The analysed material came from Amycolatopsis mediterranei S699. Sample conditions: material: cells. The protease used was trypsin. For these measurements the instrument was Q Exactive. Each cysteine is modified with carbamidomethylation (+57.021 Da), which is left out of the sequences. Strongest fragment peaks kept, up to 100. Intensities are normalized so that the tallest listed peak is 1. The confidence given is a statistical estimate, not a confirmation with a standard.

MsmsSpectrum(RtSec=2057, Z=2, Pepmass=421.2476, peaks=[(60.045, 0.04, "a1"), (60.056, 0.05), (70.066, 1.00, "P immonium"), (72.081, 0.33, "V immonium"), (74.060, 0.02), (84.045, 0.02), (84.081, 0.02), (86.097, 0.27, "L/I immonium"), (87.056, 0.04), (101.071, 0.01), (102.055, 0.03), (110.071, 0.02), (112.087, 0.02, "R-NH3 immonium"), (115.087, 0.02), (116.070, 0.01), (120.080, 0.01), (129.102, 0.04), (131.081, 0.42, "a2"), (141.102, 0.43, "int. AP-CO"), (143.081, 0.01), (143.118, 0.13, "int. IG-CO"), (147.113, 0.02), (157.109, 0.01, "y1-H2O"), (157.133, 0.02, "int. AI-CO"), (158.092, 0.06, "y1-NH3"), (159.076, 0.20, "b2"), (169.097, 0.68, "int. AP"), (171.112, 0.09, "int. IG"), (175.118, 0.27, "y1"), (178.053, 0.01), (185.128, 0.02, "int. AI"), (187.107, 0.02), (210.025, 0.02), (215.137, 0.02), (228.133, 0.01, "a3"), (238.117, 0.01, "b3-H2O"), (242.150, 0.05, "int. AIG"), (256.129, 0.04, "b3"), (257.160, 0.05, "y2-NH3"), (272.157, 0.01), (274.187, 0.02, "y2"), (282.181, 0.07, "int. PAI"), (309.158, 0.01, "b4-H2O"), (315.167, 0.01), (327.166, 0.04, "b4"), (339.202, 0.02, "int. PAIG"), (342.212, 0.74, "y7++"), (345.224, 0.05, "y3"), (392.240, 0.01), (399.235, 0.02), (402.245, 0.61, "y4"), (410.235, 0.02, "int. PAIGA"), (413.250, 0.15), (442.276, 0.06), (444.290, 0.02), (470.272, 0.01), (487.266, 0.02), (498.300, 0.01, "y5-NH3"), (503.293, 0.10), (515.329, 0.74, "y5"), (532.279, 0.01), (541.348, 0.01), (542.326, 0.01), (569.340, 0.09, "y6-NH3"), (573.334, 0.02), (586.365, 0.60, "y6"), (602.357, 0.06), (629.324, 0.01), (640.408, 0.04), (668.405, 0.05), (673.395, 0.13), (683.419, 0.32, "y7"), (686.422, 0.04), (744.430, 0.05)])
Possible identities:
- SAPAIGAVR | secure
Molecular formula: C36H64N12O11; Monoisotopic mass: 840.4818 Da; Precursor error: -1.3 ppm; Matched intensity: 86%; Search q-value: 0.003; Protein: HNH endonuclease (RAM_47330, A0A9R0PBN2); Position in protein: 81-89; Stretches of unproven order: S1-A2